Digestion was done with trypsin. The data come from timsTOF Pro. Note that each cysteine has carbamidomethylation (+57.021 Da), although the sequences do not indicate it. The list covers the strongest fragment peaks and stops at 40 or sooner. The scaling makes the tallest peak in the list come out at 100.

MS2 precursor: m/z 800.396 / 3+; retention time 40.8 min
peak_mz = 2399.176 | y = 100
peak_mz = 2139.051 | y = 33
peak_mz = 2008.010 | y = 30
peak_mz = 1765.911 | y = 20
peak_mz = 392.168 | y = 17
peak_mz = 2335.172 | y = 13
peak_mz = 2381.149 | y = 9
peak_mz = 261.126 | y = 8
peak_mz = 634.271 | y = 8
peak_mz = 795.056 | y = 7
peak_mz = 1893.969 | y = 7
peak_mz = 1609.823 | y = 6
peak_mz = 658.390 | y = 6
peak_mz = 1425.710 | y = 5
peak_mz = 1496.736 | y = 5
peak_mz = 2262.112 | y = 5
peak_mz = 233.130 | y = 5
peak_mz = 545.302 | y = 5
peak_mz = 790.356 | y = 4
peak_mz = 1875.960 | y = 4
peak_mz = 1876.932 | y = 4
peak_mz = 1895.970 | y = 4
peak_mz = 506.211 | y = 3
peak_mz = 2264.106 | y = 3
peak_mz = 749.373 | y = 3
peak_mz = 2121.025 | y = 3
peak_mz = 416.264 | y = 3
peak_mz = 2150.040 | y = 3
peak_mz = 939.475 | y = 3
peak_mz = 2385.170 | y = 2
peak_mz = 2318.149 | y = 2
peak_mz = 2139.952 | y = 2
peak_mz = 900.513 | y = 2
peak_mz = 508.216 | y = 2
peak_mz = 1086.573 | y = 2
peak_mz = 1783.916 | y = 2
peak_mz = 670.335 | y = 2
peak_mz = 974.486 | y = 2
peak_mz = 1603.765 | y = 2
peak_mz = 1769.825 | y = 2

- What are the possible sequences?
  M[Oxidation]LMNQGVIASHDGEEILEGLAR [strong]

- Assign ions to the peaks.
  233.130 → a2
261.126 → b2
392.168 → b3
416.264 → y4
506.211 → b4
545.302 → y5
634.271 → b5
658.390 → y6
790.356 → b7
900.513 → y8
974.486 → b9
1086.573 → y10
1425.710 → y13
1496.736 → y14
1609.823 → y15
1765.911 → y17
1875.960 → y18-H2O
1876.932 → y18-NH3
1893.969 → y18
2008.010 → y19
2121.025 → y20-H2O
2139.051 → y20
2399.176 → p

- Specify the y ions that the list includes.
  y4, y5, y6, y8, y10, y13, y14, y15, y17, y18, y19 and y20.